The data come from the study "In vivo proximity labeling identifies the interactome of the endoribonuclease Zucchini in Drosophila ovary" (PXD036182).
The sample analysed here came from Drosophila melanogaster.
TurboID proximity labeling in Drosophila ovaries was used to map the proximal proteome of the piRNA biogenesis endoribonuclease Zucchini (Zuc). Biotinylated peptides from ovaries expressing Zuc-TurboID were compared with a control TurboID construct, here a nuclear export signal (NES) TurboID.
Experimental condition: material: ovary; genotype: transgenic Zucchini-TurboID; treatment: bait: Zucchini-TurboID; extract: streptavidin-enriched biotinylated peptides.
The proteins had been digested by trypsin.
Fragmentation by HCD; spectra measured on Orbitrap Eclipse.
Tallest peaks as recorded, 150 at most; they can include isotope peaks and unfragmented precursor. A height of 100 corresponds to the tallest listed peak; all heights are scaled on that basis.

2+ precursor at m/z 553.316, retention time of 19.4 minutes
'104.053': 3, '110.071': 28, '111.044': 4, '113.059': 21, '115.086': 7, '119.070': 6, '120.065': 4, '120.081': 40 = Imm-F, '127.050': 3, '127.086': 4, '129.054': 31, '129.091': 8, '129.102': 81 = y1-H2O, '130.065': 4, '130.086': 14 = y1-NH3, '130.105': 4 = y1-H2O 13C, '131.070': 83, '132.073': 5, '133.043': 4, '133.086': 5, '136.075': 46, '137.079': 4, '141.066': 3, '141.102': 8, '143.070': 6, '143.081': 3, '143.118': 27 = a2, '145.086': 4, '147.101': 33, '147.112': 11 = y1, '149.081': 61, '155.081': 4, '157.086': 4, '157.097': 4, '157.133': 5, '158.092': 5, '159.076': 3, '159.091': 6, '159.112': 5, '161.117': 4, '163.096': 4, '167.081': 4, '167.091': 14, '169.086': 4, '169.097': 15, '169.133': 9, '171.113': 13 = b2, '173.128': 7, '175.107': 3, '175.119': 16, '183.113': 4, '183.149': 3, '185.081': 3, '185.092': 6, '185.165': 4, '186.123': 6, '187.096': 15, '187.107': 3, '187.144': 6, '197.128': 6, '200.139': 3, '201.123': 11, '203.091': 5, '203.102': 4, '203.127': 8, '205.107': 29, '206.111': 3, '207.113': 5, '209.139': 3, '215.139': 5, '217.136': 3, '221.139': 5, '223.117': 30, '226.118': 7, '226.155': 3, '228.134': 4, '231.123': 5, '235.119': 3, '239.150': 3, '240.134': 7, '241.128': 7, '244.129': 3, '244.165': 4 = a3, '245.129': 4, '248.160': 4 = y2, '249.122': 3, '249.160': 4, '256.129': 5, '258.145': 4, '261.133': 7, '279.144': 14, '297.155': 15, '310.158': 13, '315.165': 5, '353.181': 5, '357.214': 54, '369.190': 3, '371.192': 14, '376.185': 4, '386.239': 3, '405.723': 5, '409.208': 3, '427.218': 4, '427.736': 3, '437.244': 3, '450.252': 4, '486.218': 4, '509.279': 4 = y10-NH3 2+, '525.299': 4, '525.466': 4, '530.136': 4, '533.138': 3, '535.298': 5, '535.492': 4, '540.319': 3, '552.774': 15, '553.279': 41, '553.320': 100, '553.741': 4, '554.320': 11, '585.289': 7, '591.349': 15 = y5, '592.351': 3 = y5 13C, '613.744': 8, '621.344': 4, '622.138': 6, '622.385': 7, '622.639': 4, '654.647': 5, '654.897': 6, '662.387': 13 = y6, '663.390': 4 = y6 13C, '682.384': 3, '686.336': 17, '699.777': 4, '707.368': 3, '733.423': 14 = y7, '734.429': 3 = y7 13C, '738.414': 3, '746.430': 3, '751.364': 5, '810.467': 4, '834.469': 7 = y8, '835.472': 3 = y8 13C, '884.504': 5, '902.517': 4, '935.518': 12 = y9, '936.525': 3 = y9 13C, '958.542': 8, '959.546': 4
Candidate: AVTTAAPFVTK
Probability: 0.99
Chemical formula: C51H84N12O15
Calculated monoisotopic mass: 1104.6179 Da
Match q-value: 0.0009
Source protein: Lipid storage droplets surface-binding protein 2 (Lsd-2, Q9VXY7)
Position in protein: 84-94
Organism: Drosophila melanogaster
Neutral mass: 1104.617 Da
Order not fixed by the main ion series: A1-V2, P7-V9